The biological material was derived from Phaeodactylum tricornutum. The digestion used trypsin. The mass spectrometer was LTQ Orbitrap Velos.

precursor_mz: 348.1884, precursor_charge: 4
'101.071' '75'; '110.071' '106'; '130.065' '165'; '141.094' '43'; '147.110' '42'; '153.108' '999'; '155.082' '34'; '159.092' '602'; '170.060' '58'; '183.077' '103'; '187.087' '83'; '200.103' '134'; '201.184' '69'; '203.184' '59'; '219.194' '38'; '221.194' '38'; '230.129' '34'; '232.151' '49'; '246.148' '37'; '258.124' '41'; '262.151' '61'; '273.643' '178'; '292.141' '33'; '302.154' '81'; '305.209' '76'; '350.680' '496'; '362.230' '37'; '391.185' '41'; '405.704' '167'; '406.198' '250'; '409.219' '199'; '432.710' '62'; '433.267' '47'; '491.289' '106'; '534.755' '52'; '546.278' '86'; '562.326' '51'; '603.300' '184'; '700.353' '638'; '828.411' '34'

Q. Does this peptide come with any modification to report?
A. Yes, namely an iTRAQ 8-plex tag on the N-terminus.

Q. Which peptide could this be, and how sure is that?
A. (itraq8)-WAQPGHFSR
Confidence in the match: almost certain, 99%
Not ruled out: none found

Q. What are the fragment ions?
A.
  262.151 y2
  409.219 y3
  546.278 y4
  273.643 y4(2+)
  603.300 y5
  302.154 y5(2+)
  700.353 y6
  350.680 y6(2+)
  828.411 y7
  491.289 b1
  562.326 b2
  405.704 y7-18(2+)
  406.198 y7-17(2+)
  155.082 int PG
  200.103 int AQ
  292.141 int PGH
  101.071 imm Q
  110.071 imm H
  159.092 imm W

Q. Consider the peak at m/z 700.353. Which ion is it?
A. The annotation at m/z 700.353 is y6, which stands for the last 6 residues (PGHFSR), charge 1+.